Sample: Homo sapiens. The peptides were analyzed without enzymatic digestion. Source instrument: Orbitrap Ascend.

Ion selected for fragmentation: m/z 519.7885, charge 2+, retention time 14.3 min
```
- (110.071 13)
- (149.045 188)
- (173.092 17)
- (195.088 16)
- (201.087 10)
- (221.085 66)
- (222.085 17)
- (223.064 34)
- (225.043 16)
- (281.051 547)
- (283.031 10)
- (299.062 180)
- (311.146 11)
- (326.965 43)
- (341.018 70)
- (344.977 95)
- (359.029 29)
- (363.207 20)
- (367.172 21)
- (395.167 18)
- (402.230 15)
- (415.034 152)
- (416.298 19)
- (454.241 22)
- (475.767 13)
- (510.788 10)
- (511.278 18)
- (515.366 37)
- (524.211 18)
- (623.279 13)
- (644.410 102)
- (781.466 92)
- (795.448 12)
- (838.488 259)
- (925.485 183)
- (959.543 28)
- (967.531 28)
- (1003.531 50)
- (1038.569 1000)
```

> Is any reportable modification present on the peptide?
Nope.

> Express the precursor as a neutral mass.
Taking the proton mass 1.00728 off the m/z and then multiplying by 2 gives 1037.562 Da.

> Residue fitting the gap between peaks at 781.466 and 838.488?
The difference is 57.022, which corresponds to glycine (G), residue mass 57.021.

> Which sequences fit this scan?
{"AEGHEVKRL": 0.99}

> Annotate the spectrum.
416.298: y3; 515.366: y4; 644.410: y5; 781.466: y6; 838.488: y7; 967.531: y8; 201.087: b2; 395.167: b4; 524.211: b5; 623.279: b6; 454.241: b8²⁺; 173.092: a2; 367.172: a4; 510.788: prec-H2O²⁺; 511.278: prec-NH3²⁺; 1038.569: prec; 110.071: H immonium

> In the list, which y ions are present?
y3, y4, y5, y6, y7 and y8.

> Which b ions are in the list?
b2, b4, b5, b6 and b8.

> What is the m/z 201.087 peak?
m/z 201.087, ion b2, the first 2 residues (AE), charge 1+.

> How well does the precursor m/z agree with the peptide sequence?
The mass error is +0.6 ppm, as the calculated m/z is 519.7882.